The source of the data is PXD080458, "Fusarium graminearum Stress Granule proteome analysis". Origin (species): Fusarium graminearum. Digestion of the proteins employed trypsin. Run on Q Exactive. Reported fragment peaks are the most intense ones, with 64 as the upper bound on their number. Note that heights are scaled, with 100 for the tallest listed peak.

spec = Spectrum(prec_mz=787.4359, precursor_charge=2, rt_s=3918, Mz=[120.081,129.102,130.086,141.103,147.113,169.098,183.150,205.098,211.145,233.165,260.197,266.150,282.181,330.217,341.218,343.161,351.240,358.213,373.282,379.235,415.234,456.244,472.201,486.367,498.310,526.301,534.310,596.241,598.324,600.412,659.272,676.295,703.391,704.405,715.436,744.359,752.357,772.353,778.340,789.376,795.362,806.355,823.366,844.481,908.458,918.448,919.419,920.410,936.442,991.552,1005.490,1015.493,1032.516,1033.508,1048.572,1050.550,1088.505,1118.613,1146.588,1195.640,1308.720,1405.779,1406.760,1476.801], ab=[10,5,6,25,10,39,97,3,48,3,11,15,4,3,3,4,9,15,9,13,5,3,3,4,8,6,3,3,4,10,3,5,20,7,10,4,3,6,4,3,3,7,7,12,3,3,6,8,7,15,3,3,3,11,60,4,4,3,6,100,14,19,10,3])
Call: PAPIFGFEDNLLLK
Conf.: confident, 99%
Mods: none
Precursor mass error: +1.3 ppm
Matched intensity: 82%
Backbone bonds with an ion: 13 of 13
Precursor neutral mass: 1572.857 Da
Order not fixed by the main ion series: none
Annotation: y1 +K 147.113 | y2 +L 260.197 | y3 +L 373.282 | y4 +L 486.367 | y5 +N 600.412 | y6 +D 715.436 | y7 +E 844.481 | y8 +F 991.552 | y9 +G 1048.572 | y10 +F 1195.640 | y10^2 598.324 | y11 +I 1308.720 | y12 +P 1405.779 | y12^2 703.391 | y13 +A 1476.801 | b2 +PA 169.098 | b3 +P 266.150 | b4 +I 379.235 | b5 +F 526.301 | b10 1088.505 | y1-18 129.102 | y1-17 130.086 | a2 141.103 | a4 351.240 | a5 498.310 | int PI-28 183.150 | int FG 205.098 | int PI 211.145 | int API 282.181 | int NLL 341.218 | int DNL 343.161 | int PIF 358.213 | int PIFG 415.234 | int DNLL 456.244 | imm. F 120.081